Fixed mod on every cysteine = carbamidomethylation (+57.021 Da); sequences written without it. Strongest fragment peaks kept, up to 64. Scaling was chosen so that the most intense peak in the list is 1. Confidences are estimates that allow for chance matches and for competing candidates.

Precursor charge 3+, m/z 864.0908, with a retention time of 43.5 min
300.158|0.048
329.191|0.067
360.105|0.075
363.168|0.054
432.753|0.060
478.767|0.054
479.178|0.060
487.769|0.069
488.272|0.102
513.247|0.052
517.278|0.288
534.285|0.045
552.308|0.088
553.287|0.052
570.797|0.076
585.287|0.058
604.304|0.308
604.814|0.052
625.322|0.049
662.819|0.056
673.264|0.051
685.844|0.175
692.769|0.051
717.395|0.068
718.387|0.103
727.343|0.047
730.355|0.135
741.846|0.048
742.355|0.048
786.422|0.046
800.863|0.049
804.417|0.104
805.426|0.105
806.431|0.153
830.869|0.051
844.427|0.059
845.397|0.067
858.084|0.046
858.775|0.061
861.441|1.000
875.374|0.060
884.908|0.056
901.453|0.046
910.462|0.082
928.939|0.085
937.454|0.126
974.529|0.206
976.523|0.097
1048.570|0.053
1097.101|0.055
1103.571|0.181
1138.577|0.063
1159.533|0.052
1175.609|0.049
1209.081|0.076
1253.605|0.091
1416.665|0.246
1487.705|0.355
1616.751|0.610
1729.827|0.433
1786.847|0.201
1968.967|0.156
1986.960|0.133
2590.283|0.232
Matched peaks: 517.278 = y4 | 604.304 = y5 | 717.395 = y6 | 804.417 = y7 | 861.441 = y8 | 974.529 = y9 | 487.769 = y9^2+ | 1103.571 = y10 | 360.105 = b3 | 910.462 = b8 | 513.247 = b9^2+ | 1138.577 = b10 | 1253.605 = b11 | 1416.665 = b12 | 1487.705 = b13 | 1616.751 = b14 | 1729.827 = b15 | 1786.847 = b16 | 937.454 = b17^2+ | 1986.960 = b18 | 786.422 = y7-H2O | 844.427 = y8-NH3 | 478.767 = y9-H2O^2+ | 884.908 = b16-H2O^2+ | 928.939 = b17-NH3^2+ | 1968.967 = b18-H2O | 858.084 = prec-H2O^3+ | 2590.283 = prec | 300.158 = int. ADL | 479.178 = int. DYAE | 805.426 = y7 13C
Proposed peptide: DEDLRLPADLDYAEIGSLSNEVR, 99%
Modifications: none; Calculated monoisotopic mass: 2589.2558 Da; Precursor mass error: -2.0 ppm; Matched intensity: 71%; Bond coverage: 13 of 22; From protein: tRNA uridine 5-carboxymethylaminomethyl modification enzyme MnmG (mnmG, B8GW33); Protein positions: 558-580; Observed mass: 2589.251 Da

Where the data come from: The origin of the sample is Caulobacter vibrioides NA1000. The sample was digested using trypsin. The measurements were made on timsTOF Pro.